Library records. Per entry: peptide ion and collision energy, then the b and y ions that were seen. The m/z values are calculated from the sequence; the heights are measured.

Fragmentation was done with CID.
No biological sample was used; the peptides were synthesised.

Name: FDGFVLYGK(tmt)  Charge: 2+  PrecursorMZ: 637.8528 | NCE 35
263.103: 1 <b2>
320.124: 6 <b3>
376.276: 23 <y1>
433.297: 100 <y2>
467.193: 7 <b4>
478.294: 1 <y6++>
506.805: 2 <y7++>
564.319: 3 <y8++>
566.261: 26 <b5>
596.361: 96 <y3>
679.345: 28 <b6>
709.445: 74 <y4>
808.513: 22 <y5>
842.408: 35 <b7>
899.430: 6 <b8>
955.581: 1 <y6>
1012.603: 1 <y7>

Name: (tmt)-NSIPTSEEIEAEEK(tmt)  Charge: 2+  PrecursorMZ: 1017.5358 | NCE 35
344.213: 9 <b1>
376.276: 7 <y1>
431.245: 30 <b2>
505.318: 9 <y2>
544.329: 41 <b3>
634.361: 5 <y3>
705.398: 17 <y4>
742.430: 3 <b5>
745.875: 2 <y11++>
829.462: 2 <b6>
834.441: 10 <y5>
947.525: 9 <y6>
958.504: 6 <b7>
1076.567: 9 <y7>
1087.547: 8 <b8>
1200.631: 6 <b9>
1205.610: 5 <y8>
1292.642: 5 <y9>
1329.674: 8 <b10>
1393.690: 3 <y10>
1400.711: 3 <b11>
1490.742: 100 <y11>
1529.753: 5 <b12>
1603.826: 4 <y12>
1658.796: 5 <b13>
1690.858: 4 <y13>

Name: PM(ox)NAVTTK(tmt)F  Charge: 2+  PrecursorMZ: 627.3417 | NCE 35
245.095: 14 <b2>
359.138: 12 <b3>
412.758: 4 <y5++>
430.175: 31 <b4>
448.276: 4 <y6++>
523.344: 20 <y2>
529.244: 28 <b5>
544.802: 54 <b8++>
578.815: 5 <y8++>
725.440: 100 <y4>
731.339: 2 <b7>
824.508: 53 <y5>
895.545: 12 <y6>
1009.588: 31 <y7>

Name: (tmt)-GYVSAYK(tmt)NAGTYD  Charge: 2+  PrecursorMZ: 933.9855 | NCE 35
287.192: 5 <b1>
450.255: 18 <b2>
549.323: 18 <b3>
614.361: 24 <b7++>
636.355: 17 <b4>
640.257: 1 <y6>
671.382: 100 <b8++>
707.393: 52 <b5>
709.362: 2 <y11++>
735.411: 36 <b10++>
785.935: 65 <b11++>
867.467: 63 <b12++>
870.456: 21 <b6>
997.515: 12 <y7>
1160.578: 12 <y8>
1227.714: 7 <b7>
1231.616: 7 <y9>
1318.648: 17 <y10>
1341.757: 3 <b8>
1412.794: 1 <b9>
1417.716: 6 <y11>
1580.779: 3 <y12>

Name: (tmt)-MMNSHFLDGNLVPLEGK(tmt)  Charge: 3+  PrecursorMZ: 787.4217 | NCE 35
376.276: 1 <y1>
386.742: 3 <y5++>
415.696: 3 <b5++>
433.297: 5 <y2>
489.230: 5 <b6++>
545.772: 3 <b7++>
562.340: 4 <y3>
603.286: 12 <b8++>
631.797: 2 <b9++>
675.424: 6 <y4>
688.818: 50 <b10++>
693.326: 2 <b4>
745.360: 100 <b11++>
765.940: 2 <y12++>
772.477: 83 <y5>
794.894: 14 <b12++>
830.385: 4 <b5>
834.470: 1 <y13++>
871.545: 11 <y6>
899.963: 1 <b14++>
964.484: 4 <b15++>
977.453: 3 <b6>
984.629: 2 <y7>
1090.537: 2 <b7>
1155.693: 2 <y9>
1205.564: 1 <b8>
1588.781: 2 <b12>

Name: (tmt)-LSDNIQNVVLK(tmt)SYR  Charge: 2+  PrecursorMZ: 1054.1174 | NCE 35
338.182: 2 <y2>
343.254: 9 <b1>
425.214: 9 <y3>
430.286: 8 <b2>
545.313: 84 <b3>
604.372: 1 <y8++>
659.356: 28 <b4>
668.401: 4 <y9++>
724.943: 5 <y10++>
772.440: 21 <b5>
781.964: 62 <y11++>
782.472: 65 <y4>
839.478: 5 <y12++>
842.014: 14 <b11++>
882.994: 10 <y13++>
885.530: 10 <b12++>
895.556: 29 <y5>
900.499: 18 <b6>
967.062: 19 <b13++>
994.625: 35 <y6>
1014.542: 25 <b7>
1093.693: 14 <y7>
1113.610: 25 <b8>
1207.736: 27 <y8>
1212.679: 23 <b9>
1325.763: 15 <b10>
1335.795: 38 <y9>
1448.879: 14 <y10>
1562.922: 100 <y11>
1677.948: 10 <y12>
1683.021: 13 <b11>
1764.981: 33 <y13>
1770.053: 4 <b12>
1933.116: 14 <b13>

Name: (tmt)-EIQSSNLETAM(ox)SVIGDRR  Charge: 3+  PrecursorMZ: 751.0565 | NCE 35
331.220: 100 <y2>
600.355: 33 <b3>
687.387: 33 <b4>
715.421: 67 <y6>
888.462: 67 <b6>
1001.547: 33 <b7>
1039.025: 33 <b17++>
1130.589: 67 <b8>

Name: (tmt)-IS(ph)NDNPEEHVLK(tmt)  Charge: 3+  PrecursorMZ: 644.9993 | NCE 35
343.254: 11 <b1>
363.247: 14 <y4++>
376.276: 34 <y1>
427.768: 7 <y5++>
489.360: 100 <y2>
492.290: 11 <y6++>
510.253: 3 <b2>
540.816: 20 <y7++>
588.428: 44 <y3>
597.838: 43 <y8++>
624.296: 41 <b3>
655.351: 3 <y9++>
673.285: 89 <b9++>
712.373: 11 <y10++>
722.819: 61 <b10++>
725.487: 16 <y4>
739.323: 26 <b4>
779.361: 13 <b11++>
795.872: 3 <y11++>
853.365: 20 <b5>
854.530: 12 <y5>
983.572: 1 <y6>
1079.461: 5 <b7>
1080.625: 4 <y7>
1208.503: 9 <b8>

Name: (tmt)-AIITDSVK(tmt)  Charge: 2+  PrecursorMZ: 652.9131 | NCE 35
301.207: 28 <b1>
376.276: 26 <y1>
414.291: 39 <b2>
475.344: 7 <y2>
527.375: 29 <b3>
562.376: 100 <y3>
628.423: 11 <b4>
677.403: 14 <y4>
743.450: 83 <b5>
778.451: 40 <y5>
830.482: 9 <b6>
891.535: 41 <y6>
929.551: 9 <b7>
1004.619: 24 <y7>

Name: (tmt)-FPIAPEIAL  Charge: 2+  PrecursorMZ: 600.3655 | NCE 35
203.139: 8 <y2>
542.318: 69 <y5>
587.375: 31 <b3>
613.356: 31 <y6>
658.413: 100 <b4>
884.508: 46 <b6>
997.592: 31 <b7>

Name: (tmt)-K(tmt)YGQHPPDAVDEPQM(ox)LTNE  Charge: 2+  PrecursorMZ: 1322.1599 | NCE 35
587.428: 10 <b1>
623.271: 1 <y5>
750.491: 8 <b2>
751.329: 3 <y6>
776.438: 3 <b10++>
807.513: 4 <b3>
833.951: 20 <b11++>
848.382: 14 <y7>
898.473: 8 <b12++>
935.571: 22 <b4>
946.999: 3 <b13++>
977.424: 9 <y8>
1011.028: 16 <b14++>
1028.949: 13 <y18++>
1072.630: 100 <b5>
1084.546: 10 <b15++>
1092.451: 3 <y9>
1141.088: 10 <b16++>
1169.683: 5 <b6>
1191.520: 6 <y10>
1248.633: 22 <b18++>
1262.557: 6 <y11>
1266.736: 1 <b7>
1381.763: 54 <b8>
1452.800: 5 <b9>
1474.637: 3 <y13>
1551.868: 11 <b10>
1571.689: 35 <y14>
1666.895: 81 <b11>
1708.748: 3 <y15>
1795.938: 28 <b12>
1893.828: 3 <y17>